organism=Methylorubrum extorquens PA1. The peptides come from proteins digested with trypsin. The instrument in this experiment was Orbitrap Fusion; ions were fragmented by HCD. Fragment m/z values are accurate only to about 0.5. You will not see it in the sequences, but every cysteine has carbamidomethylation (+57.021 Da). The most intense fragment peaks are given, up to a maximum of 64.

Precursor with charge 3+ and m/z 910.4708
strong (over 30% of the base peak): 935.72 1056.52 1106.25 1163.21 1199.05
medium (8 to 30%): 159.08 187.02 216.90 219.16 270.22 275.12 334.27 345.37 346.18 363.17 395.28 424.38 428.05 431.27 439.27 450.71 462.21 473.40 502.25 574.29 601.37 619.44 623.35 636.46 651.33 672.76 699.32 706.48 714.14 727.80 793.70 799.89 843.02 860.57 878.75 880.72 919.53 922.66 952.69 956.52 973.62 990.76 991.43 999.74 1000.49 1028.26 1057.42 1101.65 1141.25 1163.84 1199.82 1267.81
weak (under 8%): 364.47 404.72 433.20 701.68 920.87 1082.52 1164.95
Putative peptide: SVM(ox)ADVLQNAVNEANQQIVTDKGLR (high)
Modifications: oxidation on M3
Elemental formula: C113H193N35O41S
Precursor error: +3.4 ppm
Explained intensity: 43%
Organism: Methylorubrum extorquens
Measured neutral mass: 2728.391 Da
Order not shown by the fragments: S1-V2, D5-V6, V11-A14, N15-D21, K22-R25
Assigned peaks: {"y4": 473.40, "y11²⁺": 636.46, "y15²⁺": 843.02, "y16²⁺": 878.75, "y17²⁺": 935.72, "y18²⁺": 999.74, "y19²⁺": 1056.52, "y21²⁺": 1163.21, "y22²⁺": 1199.05, "b2": 187.02, "b3": 334.27, "b6": 619.44, "b8": 860.57, "y2-H2O": 270.22, "b5-H2O": 502.25, "b9-H2O": 956.52, "a2": 159.08, "y3 or y6²⁺": 345.37}